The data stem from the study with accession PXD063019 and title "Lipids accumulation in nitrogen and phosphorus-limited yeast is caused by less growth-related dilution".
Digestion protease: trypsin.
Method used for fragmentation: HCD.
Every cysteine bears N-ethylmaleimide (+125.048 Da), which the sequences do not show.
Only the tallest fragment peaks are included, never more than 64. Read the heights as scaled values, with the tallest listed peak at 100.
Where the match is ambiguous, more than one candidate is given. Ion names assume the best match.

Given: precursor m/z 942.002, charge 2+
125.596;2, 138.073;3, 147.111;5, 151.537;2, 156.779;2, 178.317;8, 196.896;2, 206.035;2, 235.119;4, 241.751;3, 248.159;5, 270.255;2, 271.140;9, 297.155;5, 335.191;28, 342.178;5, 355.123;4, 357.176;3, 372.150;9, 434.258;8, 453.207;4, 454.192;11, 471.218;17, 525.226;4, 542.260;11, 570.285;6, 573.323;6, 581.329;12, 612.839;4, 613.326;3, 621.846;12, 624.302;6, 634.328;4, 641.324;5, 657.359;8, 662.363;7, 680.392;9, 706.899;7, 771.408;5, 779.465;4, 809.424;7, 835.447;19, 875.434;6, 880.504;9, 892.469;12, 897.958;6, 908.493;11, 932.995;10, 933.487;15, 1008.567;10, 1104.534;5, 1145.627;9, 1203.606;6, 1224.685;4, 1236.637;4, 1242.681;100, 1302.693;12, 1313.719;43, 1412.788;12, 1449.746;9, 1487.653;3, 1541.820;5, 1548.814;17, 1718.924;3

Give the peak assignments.
147.11: y1 | 248.16: y2 | 335.19: y3 | 434.26: y4 | 581.33: y5 | 680.39: y6 | 779.47: y7 | 880.50: y8 | 1008.57: y9 | 1145.63: y10 | 573.32: y10^2 | 1242.68: y11 | 621.85: y11^2 | 1313.72: y12 | 657.36: y12^2 | 1412.79: y13 | 706.90: y13^2 | 1541.82: y14 | 771.41: y14^2 | 835.45: y16^2 | 892.47: y17^2 | 271.14: b3 | 342.18: b4 | 471.22: b5 | 570.29: b6 | 641.32: b7 | 875.43: b9 | 1104.53: b11 | 1203.61: b12 | 1302.69: b13 | 1449.75: b14 | 1548.81: b15 | 1224.69: y11-18 | 612.84: y11-18^2 | 613.33: y11-17^2 | 453.21: b5-18 | 454.19: b5-17 | 624.30: b7-17 | 809.42: b16-18^2 | 933.00: precursor-18^2 | 933.49: precursor-17^2 | 235.12: PH internal | 357.18: GAEV internal | 372.15: NGAE internal | 662.36: PHQTVV internal

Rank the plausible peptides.
VNGAEVAPHQTVVFVSTK
Confidence: firm, 99%

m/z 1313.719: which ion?
The ion at m/z 1313.719 is y12, corresponding to the last 12 residues (APHQTVVFVSTK), charge 1+.

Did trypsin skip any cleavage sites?
It has none.

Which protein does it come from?
RNA helicase (FGENESH: predicted gene_2.18, A0A0K3C806, Rhodotorula toruloides), residues 423 to 440; it is shared, with other genes numbering 1.

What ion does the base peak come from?
m/z 1242.681 is identified as y11, representing the last 11 residues (PHQTVVFVSTK), charge 1+.